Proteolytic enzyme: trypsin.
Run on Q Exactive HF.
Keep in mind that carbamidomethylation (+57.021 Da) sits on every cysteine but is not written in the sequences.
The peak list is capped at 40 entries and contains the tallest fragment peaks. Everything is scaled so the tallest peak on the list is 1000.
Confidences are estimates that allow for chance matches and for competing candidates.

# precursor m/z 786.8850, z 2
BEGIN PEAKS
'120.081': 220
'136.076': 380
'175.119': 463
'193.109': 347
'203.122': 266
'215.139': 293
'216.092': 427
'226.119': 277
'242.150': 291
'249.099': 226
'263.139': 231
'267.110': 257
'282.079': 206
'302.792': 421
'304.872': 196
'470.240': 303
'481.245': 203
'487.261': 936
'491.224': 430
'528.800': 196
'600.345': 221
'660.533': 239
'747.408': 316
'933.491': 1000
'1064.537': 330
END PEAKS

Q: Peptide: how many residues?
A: It has 12 residues.

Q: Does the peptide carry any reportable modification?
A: Modifications to report: none.

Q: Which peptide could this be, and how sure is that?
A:
1) ELEHMWFIPQSR - 0.99

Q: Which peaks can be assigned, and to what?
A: F immonium (120.081), y1 (175.119), a2 (215.139), int(PQ) (226.119), int(EH-H2O) (249.099), int(EH) (267.110), y4-NH3 (470.240), y4 (487.261), b4-H2O (491.224), y5 (600.345), y6 (747.408), y7 (933.491), y8 (1064.537)

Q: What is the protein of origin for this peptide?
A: Uncharacterized protein (PMI2919, B4EZM1, Proteus mirabilis), residues 412 to 423.